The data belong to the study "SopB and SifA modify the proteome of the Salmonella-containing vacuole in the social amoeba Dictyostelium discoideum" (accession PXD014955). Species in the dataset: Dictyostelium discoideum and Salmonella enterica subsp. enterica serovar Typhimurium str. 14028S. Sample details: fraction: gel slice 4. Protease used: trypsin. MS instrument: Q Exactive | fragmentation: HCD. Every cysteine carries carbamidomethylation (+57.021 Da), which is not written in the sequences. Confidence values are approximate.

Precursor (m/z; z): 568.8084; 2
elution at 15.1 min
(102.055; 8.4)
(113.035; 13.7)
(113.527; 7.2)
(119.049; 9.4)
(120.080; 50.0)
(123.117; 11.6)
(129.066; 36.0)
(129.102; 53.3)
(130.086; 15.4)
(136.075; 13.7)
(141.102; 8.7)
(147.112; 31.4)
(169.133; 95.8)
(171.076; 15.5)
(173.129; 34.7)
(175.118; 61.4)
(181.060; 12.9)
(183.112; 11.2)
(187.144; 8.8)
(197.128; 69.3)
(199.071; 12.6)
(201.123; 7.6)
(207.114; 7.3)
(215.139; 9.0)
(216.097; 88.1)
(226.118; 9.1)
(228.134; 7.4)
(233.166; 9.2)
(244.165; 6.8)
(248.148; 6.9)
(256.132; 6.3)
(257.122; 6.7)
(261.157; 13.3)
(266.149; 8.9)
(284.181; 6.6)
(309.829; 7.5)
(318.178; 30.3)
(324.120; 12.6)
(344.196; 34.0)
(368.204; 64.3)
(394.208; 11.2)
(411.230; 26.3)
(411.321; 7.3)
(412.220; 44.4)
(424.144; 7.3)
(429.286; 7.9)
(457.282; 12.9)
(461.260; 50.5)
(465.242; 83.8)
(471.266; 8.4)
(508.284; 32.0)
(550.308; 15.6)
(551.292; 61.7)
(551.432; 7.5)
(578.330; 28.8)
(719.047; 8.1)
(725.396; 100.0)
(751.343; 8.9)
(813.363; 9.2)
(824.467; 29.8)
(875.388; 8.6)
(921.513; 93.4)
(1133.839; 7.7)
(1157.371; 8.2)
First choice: TNPVFLFGNK - 99%
Modifications: none | Chemical formula: C54H81N13O14 | Calculated monoisotopic mass: 1135.6026 Da | Precursor mass error: -0.3 ppm | Explained intensity: 59% | Bond coverage: 8 of 9 | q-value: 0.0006 | Precursor neutral mass: 1135.602 Da | Order not shown by the fragments: T1-N2
What each peak is: 147.11 is y1; 261.16 is y2; 318.18 is y3; 465.24 is y4; 578.33 is y5; 725.40 is y6; 824.47 is y7; 921.51 is y8; 461.26 is y8++; 216.10 is b2; 412.22 is b4; 129.10 is y1-H2O; 130.09 is y1-NH3; 199.07 is b2-NH3; 394.21 is b4-H2O; 169.13 is int(PV-CO); 197.13 is int(PV); 344.20 is int(PVF); 457.28 is int(PVFL); 120.08 is imm F